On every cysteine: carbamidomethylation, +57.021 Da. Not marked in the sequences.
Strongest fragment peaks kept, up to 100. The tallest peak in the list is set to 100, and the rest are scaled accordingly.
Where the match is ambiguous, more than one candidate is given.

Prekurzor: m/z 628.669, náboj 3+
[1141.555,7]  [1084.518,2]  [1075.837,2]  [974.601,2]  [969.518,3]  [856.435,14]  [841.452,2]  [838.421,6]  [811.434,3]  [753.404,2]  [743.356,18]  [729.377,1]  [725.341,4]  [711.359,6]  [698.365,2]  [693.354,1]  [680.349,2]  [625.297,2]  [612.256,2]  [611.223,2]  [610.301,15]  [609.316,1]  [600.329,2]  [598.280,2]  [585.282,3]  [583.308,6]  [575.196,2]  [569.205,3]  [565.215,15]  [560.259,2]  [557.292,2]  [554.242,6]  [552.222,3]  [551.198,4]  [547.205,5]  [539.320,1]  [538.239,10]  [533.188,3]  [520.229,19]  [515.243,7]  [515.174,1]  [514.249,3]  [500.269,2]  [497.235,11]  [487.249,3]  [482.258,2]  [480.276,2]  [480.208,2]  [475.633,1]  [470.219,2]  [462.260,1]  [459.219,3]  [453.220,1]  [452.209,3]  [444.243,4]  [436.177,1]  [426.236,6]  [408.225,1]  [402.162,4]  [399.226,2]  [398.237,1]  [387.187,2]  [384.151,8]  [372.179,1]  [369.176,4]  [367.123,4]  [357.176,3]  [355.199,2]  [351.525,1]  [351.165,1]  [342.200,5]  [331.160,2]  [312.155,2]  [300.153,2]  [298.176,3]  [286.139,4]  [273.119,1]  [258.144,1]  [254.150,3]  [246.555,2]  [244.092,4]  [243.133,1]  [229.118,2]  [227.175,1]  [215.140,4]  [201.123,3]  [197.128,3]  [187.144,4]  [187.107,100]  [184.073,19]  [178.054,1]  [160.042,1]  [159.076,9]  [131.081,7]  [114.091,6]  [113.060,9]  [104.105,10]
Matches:
1. SAGGELLDLLGDITLTGAPA 0.99
PTMs: none
Molecular formula: C82H138N20O30
Calculated monoisotopic mass: 1882.9888 Da
Share of listed intensity explained: 50%
Cleavages seen: 10 of 19
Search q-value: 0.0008
Species: Mus musculus
Order not fixed by the main ion series: S1-A2, L7-D8, G11-D12, I13-G17, P19-A20
Peak assignments:
* 131.081 = a2
* 159.076 = b2
* 187.107 = y2
* 187.144 = int IT-CO
* 197.128 = int IT-H2O
* 201.123 = int LD-CO
* 215.140 = int IT
* 227.175 = int LL
* 229.118 = int LD
* 243.133 = int EL
* 244.092 = int GGE
* 258.144 = y3
* 273.119 = b4
* 286.139 = int LGD
* 300.153 = int GEL
* 342.200 = int LLD
* 357.176 = int GGEL
* 384.151 = b5-H2O
* 387.187 = int GDIT
* 402.162 = b5
* 487.249 = a6
* 497.235 = b6-H2O
* 515.243 = b6
* 725.341 = b8-H2O
* 743.356 = b8
* 838.421 = b9-H2O
* 856.435 = b9
* 969.518 = b10
* 1141.555 = b12

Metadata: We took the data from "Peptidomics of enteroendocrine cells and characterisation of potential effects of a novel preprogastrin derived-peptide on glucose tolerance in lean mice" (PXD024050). Organism(s): Mus musculus. Was there a digestion step? No, the peptides were measured without protease treatment. The instrument in this experiment was Q Exactive.